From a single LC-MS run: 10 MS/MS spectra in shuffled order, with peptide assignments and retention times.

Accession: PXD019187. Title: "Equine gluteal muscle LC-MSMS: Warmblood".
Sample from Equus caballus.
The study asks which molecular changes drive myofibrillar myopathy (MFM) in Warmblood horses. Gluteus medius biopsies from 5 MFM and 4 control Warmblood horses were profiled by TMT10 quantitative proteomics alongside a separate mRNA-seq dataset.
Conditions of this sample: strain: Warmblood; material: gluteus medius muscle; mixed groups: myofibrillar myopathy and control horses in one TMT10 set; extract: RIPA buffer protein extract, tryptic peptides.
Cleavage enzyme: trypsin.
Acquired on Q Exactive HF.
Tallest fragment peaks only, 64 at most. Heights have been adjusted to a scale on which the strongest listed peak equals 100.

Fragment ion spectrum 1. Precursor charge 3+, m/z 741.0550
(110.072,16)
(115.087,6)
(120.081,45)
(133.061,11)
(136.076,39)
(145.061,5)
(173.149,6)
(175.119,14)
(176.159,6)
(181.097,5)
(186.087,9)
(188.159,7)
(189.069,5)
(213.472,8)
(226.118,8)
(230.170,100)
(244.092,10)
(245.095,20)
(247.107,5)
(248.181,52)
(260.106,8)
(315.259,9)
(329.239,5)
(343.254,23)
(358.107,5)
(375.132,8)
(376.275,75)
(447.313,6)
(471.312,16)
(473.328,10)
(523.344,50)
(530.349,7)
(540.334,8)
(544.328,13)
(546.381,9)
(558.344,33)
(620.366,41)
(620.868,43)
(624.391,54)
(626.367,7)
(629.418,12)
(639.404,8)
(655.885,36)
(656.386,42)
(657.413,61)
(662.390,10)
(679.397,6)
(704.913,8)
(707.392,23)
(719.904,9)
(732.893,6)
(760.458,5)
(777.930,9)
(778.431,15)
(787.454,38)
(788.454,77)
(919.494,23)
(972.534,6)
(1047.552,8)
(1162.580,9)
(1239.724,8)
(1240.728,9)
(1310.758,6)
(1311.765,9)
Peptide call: [TMT6plex]-IQSVMMQDSGQYTFK[TMT6plex] (confidence 90%)
What each peak is: y(1) at 376.275 | y(2) at 523.344 | y(3) at 624.391 | y(4) at 787.454 | y(6) at 972.534 | b(1) at 343.254 | b(2) at 471.312 | b(3) at 558.344 | b(4) at 657.413 | b(5) at 788.454 | b(6) at 919.494 | b(7) at 1047.552 | b(8) at 1162.580 | b(3)-H2O at 540.334 | b(4)-H2O at 639.404 | a(1) at 315.259 | a(3) at 530.349 | a(4) at 629.418 | a(5) at 760.458 | SG internal at 145.061 | GQ internal at 186.087 | QD internal at 244.092 | MQ internal at 260.106 | MQD internal at 375.132 | imm. F at 120.081 | imm. Y at 136.076 | tag ion at 230.170
RT: 76.7 min

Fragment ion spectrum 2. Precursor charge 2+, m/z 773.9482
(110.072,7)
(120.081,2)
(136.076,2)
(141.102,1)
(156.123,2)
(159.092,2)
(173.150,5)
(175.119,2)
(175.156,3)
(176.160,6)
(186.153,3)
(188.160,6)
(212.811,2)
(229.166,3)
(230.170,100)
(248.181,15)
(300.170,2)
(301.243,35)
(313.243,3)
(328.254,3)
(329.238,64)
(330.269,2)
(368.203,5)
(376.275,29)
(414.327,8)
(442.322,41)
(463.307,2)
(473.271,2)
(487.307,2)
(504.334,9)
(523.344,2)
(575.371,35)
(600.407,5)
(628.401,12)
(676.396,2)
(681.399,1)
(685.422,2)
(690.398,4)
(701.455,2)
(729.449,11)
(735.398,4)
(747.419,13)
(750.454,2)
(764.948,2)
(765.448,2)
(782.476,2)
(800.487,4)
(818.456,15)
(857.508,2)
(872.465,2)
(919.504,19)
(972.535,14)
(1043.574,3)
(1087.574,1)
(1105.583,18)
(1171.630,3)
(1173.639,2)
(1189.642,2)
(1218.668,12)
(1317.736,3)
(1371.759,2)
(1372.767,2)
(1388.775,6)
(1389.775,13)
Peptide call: [TMT6plex]-VIWTAGDAQK[TMT6plex] (confidence 99%)
What each peak is: y(1) at 376.275 | y(2) at 504.334 | y(3) at 575.371 | y(4) at 690.398 | y(5) at 747.419 | y(6) at 818.456 | y(7) at 919.504 | y(8) at 1105.583 | y(9) at 1218.668 | b(1) at 329.238 | b(2) at 442.322 | b(3) at 628.401 | b(4) at 729.449 | b(5) at 800.487 | b(6) at 857.508 | b(7) at 972.535 | b(8) at 1043.574 | b(9) at 1171.630 | y(2)-NH3 at 487.307 | y(8)-H2O at 1087.574 | b(5)-H2O at 782.476 | a(1) at 301.243 | a(2) at 414.327 | a(3) at 600.407 | a(4) at 701.455 | precursor-H2O 2+ at 764.948 | IW internal at 300.170 | imm. W at 159.092 | tag ion at 230.170 | precursor-H2O 2+ isotope at 765.448
RT: 60.8 min

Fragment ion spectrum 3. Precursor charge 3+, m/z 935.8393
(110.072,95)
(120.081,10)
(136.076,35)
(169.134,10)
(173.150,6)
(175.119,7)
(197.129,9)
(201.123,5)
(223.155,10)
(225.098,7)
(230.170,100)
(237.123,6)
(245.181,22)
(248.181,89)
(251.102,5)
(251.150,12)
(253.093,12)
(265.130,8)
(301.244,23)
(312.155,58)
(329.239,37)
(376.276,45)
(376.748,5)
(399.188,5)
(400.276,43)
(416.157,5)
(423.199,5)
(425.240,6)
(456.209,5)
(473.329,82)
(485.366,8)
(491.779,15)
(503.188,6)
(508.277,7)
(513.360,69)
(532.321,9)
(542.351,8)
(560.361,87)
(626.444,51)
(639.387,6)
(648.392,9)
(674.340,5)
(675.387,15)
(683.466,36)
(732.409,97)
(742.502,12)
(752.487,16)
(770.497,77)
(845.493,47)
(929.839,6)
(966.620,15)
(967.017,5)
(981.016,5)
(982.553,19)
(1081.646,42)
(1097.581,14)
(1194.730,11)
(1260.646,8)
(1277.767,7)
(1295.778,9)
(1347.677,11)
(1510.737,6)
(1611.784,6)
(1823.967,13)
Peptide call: [TMT6plex]-VALIGSPVDLTYSYDHLGDSPK[TMT6plex] (confidence 99%)
What each peak is: y(1) at 376.276 | y(2) at 473.329 | y(3) at 560.361 | y(4) at 675.387 | y(5) at 732.409 | y(6) at 845.493 | y(7) at 982.553 | y(7) 2+ at 491.779 | y(8) at 1097.581 | y(9) at 1260.646 | y(10) at 1347.677 | y(10) 2+ at 674.340 | y(11) at 1510.737 | y(12) at 1611.784 | b(1) at 329.239 | b(2) at 400.276 | b(3) at 513.360 | b(4) at 626.444 | b(5) at 683.466 | b(6) at 770.497 | b(8) at 966.620 | b(9) at 1081.646 | b(10) at 1194.730 | b(11) at 1295.778 | b(15) at 1823.967 | b(16) 2+ at 981.016 | y(3)-H2O at 542.351 | b(6)-H2O at 752.487 | b(11)-H2O at 1277.767 | a(1) at 301.244 | a(3) at 485.366 | a(6) at 742.502 | precursor-H2O 3+ at 929.839 | PV-CO internal at 169.134 | PV internal at 197.129 | HL-CO internal at 223.155 | DH-CO internal at 225.098 | YS internal at 251.102 | HL internal at 251.150 | DH internal at 253.093 | PVD internal at 312.155 | SPVD internal at 399.188 | YDH internal at 416.157 | DHLG internal at 423.199 | PVDL internal at 425.240 | SYDH internal at 503.188 | imm. H at 110.072 | imm. Y at 136.076 | tag ion at 230.170
RT: 82.2 min

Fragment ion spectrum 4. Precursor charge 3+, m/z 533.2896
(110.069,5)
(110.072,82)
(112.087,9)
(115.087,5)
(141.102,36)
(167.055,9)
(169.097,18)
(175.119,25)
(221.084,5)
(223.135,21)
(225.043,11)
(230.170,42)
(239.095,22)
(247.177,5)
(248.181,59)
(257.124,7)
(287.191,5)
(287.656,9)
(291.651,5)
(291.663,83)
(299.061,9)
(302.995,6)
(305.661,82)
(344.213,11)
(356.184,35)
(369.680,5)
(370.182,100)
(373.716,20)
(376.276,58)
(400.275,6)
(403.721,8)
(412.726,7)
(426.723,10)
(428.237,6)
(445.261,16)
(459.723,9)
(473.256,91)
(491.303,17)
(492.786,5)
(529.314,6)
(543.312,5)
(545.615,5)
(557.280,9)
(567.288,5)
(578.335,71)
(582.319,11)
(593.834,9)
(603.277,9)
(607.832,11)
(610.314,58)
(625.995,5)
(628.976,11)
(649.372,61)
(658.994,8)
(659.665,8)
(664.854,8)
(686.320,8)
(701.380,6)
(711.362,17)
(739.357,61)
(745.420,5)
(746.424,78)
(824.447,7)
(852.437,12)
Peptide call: [TMT6plex]-NEHELPASDK[TMT6plex] (confidence 99%)
What each peak is: y(1) at 376.276 | y(2) at 491.303 | y(3) at 578.335 | y(4) at 649.372 | y(5) at 746.424 | y(5) 2+ at 373.716 | b(1) at 344.213 | b(2) at 473.256 | b(3) at 610.314 | b(3) 2+ at 305.661 | b(4) at 739.357 | b(4) 2+ at 370.182 | b(5) at 852.437 | b(5) 2+ at 426.723 | a(2) at 445.261 | a(3) at 582.319 | a(4) at 711.362 | a(5) at 824.447 | PA-CO internal at 141.102 | PA internal at 169.097 | imm. H at 110.072 | tag ion at 230.170
RT: 33.5 min

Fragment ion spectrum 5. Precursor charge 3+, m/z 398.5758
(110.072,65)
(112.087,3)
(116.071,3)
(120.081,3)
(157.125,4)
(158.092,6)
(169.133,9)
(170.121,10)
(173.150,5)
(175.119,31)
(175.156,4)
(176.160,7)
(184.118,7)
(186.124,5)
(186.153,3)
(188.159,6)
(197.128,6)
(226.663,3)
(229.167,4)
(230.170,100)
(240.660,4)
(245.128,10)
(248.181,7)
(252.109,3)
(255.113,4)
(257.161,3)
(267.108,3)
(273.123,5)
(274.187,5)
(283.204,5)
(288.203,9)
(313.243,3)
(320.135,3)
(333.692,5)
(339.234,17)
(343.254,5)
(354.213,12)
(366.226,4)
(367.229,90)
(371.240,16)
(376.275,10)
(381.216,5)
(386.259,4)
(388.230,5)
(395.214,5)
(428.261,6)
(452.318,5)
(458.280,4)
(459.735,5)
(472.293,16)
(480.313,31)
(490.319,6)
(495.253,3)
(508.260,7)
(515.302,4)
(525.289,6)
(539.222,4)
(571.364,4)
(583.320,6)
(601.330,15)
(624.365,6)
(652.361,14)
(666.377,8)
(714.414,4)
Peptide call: [TMT6plex]-HLIETPVR (confidence 99%)
What each peak is: y(1) at 175.119 | y(2) at 274.187 | y(3) at 371.240 | y(3) 2+ at 186.124 | y(5) at 601.330 | y(6) at 714.414 | b(1) at 367.229 | b(1) 2+ at 184.118 | b(2) at 480.313 | b(2) 2+ at 240.660 | y(1)-NH3 at 158.092 | y(2)-NH3 at 257.161 | y(3)-NH3 at 354.213 | y(5)-H2O at 583.320 | a(1) at 339.234 | a(2) at 452.318 | PV-CO internal at 169.133 | PV internal at 197.128 | imm. H at 110.072 | imm. R-NH3 at 112.087 | tag ion at 230.170
RT: 36.3 min

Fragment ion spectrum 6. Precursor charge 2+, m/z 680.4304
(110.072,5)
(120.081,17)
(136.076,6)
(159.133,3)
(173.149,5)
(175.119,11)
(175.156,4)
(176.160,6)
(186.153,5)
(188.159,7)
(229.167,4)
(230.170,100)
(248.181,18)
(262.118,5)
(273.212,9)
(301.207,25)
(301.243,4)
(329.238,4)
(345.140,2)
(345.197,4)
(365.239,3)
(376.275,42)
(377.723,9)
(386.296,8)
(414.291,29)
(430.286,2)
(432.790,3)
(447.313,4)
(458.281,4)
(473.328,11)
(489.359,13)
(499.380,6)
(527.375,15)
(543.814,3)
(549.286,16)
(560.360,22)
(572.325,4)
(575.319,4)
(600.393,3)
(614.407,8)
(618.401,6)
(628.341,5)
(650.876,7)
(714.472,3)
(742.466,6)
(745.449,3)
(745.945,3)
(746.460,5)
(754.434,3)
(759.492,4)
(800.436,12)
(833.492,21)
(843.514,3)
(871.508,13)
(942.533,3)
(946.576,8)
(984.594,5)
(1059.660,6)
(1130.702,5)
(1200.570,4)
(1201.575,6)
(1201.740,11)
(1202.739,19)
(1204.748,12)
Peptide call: [TMT6plex]-ALISQEIK[TMT6plex] (confidence 99%)
What each peak is: y(1) at 376.275 | y(2) at 489.359 | y(3) at 618.401 | y(4) at 746.460 | y(5) at 833.492 | y(6) at 946.576 | y(7) at 1059.660 | b(1) at 301.207 | b(2) at 414.291 | b(3) at 527.375 | b(4) at 614.407 | b(5) at 742.466 | b(6) at 871.508 | b(7) at 984.594 | y(3)-H2O at 600.393 | a(1) at 273.212 | a(2) at 386.296 | a(3) at 499.380 | a(5) at 714.472 | a(6) at 843.514 | SQE internal at 345.140 | tag ion at 230.170
RT: 57.3 min

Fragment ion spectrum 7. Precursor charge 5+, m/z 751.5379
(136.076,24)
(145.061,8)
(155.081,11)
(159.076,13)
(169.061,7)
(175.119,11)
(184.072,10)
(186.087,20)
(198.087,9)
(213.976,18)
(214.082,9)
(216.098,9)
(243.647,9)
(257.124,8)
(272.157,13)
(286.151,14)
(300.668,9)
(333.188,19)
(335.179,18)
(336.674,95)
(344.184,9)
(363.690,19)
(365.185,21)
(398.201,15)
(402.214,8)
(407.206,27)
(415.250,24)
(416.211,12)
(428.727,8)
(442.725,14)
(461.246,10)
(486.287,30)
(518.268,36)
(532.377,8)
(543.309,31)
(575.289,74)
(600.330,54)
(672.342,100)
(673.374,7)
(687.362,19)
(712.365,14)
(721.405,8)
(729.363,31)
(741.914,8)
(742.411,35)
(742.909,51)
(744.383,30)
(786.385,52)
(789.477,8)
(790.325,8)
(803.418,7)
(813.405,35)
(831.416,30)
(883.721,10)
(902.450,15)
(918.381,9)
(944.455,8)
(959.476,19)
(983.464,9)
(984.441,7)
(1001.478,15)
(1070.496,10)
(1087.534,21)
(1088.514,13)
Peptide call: [TMT6plex]-GQAGGSGSAGQYGSDQQHHQGPESQSGGTGGPGGQTGR (confidence 99%)
What each peak is: y(1) at 175.119 | y(3) at 333.188 | y(4) at 461.246 | y(5) at 518.268 | y(6) at 575.289 | y(7) at 672.342 | y(7) 2+ at 336.674 | y(8) at 729.363 | y(8) 2+ at 365.185 | y(9) at 786.385 | y(11) at 944.455 | y(12) at 1001.478 | y(13) at 1088.514 | b(2) at 415.250 | b(3) at 486.287 | b(4) at 543.309 | b(5) at 600.330 | b(6) at 687.362 | b(7) at 744.383 | b(8) at 831.416 | b(9) at 902.450 | b(10) at 959.476 | b(11) at 1087.534 | y(12)-H2O at 983.464 | y(12)-NH3 at 984.441 | b(8)-H2O at 813.405 | b(11)-NH3 at 1070.496 | a(8) at 803.418 | GS internal at 145.061 | GP internal at 155.081 | SA internal at 159.076 | GQ internal at 186.087 | SQ-H2O internal at 198.087 | SQ internal at 216.098 | QQ internal at 257.124 | imm. Y at 136.076
RT: 26.6 min

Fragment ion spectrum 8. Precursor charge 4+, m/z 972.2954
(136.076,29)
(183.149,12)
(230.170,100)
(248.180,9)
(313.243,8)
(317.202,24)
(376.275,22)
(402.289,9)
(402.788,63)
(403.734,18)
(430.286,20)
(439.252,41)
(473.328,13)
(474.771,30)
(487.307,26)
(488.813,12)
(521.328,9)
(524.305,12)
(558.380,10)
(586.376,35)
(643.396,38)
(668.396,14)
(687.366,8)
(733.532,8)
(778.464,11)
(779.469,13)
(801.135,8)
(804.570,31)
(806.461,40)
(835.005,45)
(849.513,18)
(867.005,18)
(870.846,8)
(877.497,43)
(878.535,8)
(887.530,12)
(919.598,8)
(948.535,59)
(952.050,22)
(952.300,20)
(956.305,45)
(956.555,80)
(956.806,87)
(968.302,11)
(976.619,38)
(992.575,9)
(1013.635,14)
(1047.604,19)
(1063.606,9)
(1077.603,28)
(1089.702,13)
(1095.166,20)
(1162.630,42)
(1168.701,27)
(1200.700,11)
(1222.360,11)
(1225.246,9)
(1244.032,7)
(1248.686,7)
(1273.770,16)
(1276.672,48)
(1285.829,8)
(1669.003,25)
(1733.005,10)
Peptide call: [TMT6plex]-SLGVGYAAVDNPIFYK[TMT6plex]PNTAM[Oxidation]LLGDAK[TMT6plex]K[TMT6plex] (confidence 99%)
What each peak is: y(1) at 376.275 | y(2) at 733.532 | y(3) at 804.570 | y(3) 2+ at 402.788 | y(4) at 919.598 | y(5) at 976.619 | y(5) 2+ at 488.813 | y(6) at 1089.702 | y(12) at 1733.005 | y(12) 2+ at 867.005 | y(15) 2+ at 1200.700 | y(17) 3+ at 870.846 | b(1) at 317.202 | b(2) at 430.286 | b(3) at 487.307 | b(4) at 586.376 | b(5) at 643.396 | b(6) at 806.461 | b(7) at 877.497 | b(8) at 948.535 | b(9) at 1047.604 | b(10) at 1162.630 | b(11) at 1276.672 | b(16) 2+ at 1077.603 | y(8)-CH4SO at 1285.829 | y(12)-CH4SO at 1669.003 | y(12)-CH4SO 2+ at 835.005 | y(15)-CH4SO 2+ at 1168.701 | a(2) at 402.289 | a(4) at 558.380 | a(6) at 778.464 | a(7) at 849.513 | a(11) at 1248.686 | precursor-CH4SO 4+ at 956.305 | YK[TMT6plex] internal at 521.328 | FYK[TMT6plex] internal at 668.396 | PIFYK[TMT6plex] internal at 878.535 | imm. Y at 136.076 | tag ion at 230.170 | precursor-CH4SO 4+ isotope at 956.555 | precursor-CH4SO 4+ 2nd isotope at 956.806
RT: 81.0 min

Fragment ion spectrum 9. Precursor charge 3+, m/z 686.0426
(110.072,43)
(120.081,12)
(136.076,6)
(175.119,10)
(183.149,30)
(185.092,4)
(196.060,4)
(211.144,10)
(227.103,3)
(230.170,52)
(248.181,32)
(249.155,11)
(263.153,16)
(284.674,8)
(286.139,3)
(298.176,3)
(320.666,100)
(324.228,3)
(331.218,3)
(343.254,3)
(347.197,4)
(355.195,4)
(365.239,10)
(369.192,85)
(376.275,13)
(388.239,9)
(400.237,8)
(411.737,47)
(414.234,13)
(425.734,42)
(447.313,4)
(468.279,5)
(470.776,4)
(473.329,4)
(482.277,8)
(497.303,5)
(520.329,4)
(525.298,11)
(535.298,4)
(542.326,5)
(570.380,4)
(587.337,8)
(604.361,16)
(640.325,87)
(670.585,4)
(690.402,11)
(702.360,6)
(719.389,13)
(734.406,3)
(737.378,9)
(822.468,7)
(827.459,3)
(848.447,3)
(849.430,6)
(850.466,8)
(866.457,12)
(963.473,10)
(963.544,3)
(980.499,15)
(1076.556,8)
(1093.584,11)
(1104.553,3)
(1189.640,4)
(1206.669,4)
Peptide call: [TMT6plex]-TGHDPIILNFDK[TMT6plex]NN (confidence 99%)
What each peak is: y(3) at 604.361 | y(4) at 719.389 | y(5) at 866.457 | y(6) at 980.499 | y(7) at 1093.584 | y(8) at 1206.669 | b(1) at 331.218 | b(2) at 388.239 | b(3) at 525.298 | b(3) 2+ at 263.153 | b(4) at 640.325 | b(4) 2+ at 320.666 | b(5) at 737.378 | b(5) 2+ at 369.192 | b(6) at 850.466 | b(6) 2+ at 425.734 | b(7) at 963.544 | b(7) 2+ at 482.277 | y(3)-NH3 at 587.337 | y(4)-NH3 at 702.360 | y(5)-H2O at 848.447 | y(5)-NH3 at 849.430 | y(6)-NH3 at 963.473 | y(7)-NH3 at 1076.556 | y(8)-NH3 at 1189.640 | a(3) at 497.303 | a(6) at 822.468 | PI-CO internal at 183.149 | PI internal at 211.144 | PII internal at 324.228 | NFDK[TMT6plex] internal at 734.406 | imm. H at 110.072 | imm. F at 120.081 | tag ion at 230.170
RT: 62.7 min

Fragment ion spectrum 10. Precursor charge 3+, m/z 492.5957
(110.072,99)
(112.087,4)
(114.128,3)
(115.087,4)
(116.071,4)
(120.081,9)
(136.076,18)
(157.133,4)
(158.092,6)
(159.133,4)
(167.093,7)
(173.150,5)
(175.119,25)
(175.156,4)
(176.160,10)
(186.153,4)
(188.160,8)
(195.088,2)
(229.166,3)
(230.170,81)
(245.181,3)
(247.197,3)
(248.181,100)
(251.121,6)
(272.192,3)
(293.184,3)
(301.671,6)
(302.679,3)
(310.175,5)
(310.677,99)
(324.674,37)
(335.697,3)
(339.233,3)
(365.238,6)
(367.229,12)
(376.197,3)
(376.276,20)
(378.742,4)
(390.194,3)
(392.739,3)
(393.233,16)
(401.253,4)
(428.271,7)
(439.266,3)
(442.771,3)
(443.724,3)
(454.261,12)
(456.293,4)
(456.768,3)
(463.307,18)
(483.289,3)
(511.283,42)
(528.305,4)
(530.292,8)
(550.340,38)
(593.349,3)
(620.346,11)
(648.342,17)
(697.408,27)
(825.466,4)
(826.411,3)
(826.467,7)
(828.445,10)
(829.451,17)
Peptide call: [TMT6plex]-HSGHMFSSK[TMT6plex] (confidence 99%)
What each peak is: y(1) at 376.276 | y(2) at 463.307 | y(3) at 550.340 | y(4) at 697.408 | y(5) at 828.445 | b(1) at 367.229 | b(2) at 454.261 | b(3) at 511.283 | b(4) at 648.342 | b(4) 2+ at 324.674 | b(5) 2+ at 390.194 | a(1) at 339.233 | a(3) at 483.289 | a(4) at 620.346 | imm. H at 110.072 | imm. F at 120.081 | tag ion at 230.170
RT: 27.3 min